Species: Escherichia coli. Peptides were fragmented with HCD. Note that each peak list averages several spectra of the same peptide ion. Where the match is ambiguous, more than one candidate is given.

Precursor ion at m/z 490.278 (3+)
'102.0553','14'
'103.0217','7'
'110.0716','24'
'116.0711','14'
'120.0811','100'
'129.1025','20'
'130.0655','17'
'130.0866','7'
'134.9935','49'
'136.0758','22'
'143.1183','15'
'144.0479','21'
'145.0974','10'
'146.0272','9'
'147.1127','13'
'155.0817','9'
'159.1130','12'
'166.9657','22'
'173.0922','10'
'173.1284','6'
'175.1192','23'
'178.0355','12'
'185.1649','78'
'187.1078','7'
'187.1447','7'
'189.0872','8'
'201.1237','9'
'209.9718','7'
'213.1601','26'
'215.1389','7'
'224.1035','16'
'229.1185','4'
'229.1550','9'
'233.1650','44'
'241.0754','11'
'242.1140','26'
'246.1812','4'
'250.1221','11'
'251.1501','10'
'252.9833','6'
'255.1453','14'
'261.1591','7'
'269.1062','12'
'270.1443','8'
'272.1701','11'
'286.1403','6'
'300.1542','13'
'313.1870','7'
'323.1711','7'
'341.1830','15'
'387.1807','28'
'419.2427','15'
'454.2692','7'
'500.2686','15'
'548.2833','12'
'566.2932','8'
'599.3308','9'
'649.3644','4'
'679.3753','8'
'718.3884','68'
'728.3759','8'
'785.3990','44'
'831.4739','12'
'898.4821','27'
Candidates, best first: {"IVATSVLGEVLHCK": 0.99}
Molecular formula: C65H113N17O19S
Calculated monoisotopic mass: 1467.8119 Da
Bonds covered: 9 of 13
Order taken from the database: I1-V2, A3-V6
Annotation:
* 102.0553 = imm. E
* 110.0716 = imm. H
* 129.1025 = y1-H2O
* 130.0866 = y1-NH3
* 147.1127 = y1
* 185.1649 = a2
* 213.1601 = b2
* 250.1221 = y2
* 286.1403 = int. GEV
* 300.1542 = int. LGE
* 387.1807 = y3
* 454.2692 = b5-H2O
* 500.2686 = y4
* 599.3308 = y5
* 728.3759 = y6
* 785.3990 = y7
* 898.4821 = y8